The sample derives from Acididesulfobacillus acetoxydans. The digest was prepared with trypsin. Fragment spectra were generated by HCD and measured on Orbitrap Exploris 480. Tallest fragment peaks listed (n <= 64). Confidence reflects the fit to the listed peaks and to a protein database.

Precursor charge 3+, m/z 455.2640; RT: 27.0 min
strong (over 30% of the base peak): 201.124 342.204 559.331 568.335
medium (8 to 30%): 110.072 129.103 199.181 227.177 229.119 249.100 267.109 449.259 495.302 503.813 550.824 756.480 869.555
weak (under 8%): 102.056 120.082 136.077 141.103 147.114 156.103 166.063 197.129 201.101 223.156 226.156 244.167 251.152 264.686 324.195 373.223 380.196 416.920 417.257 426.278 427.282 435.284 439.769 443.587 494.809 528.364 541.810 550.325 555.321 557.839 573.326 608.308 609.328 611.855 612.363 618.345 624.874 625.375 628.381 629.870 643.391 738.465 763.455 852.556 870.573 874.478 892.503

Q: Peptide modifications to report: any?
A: Nope.

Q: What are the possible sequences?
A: DIEHLLDRKPK (prob. 99%)

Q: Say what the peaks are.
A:
102.06: immonium E
110.07: immonium H
129.10: y(1)-H2O
147.11: y(1)
199.18: int. LL-CO
201.12: a(2)
223.16: int. HL-CO
226.16: y(2)-H2O
227.18: int. LL
229.12: b(2)
244.17: y(2)
249.10: int. EH-H2O
251.15: int. HL
264.69: y(4)++
267.11: int. EH
342.20: int. LLD
380.20: int. IEH
416.92: y(10)+++
417.26: y(10)+++ iso1
426.28: y(7)-H2O++
435.28: y(7)++
449.26: precursor-H2O+++
494.81: y(8)-H2O++
495.30: y(8)-NH3++
503.81: y(8)++
528.36: y(4)
559.33: y(9)-H2O++
568.34: y(9)++
608.31: b(5)
624.87: y(10)++
625.38: y(5)-H2O
643.39: y(5)
738.47: y(6)-H2O
756.48: y(6)
869.56: y(7)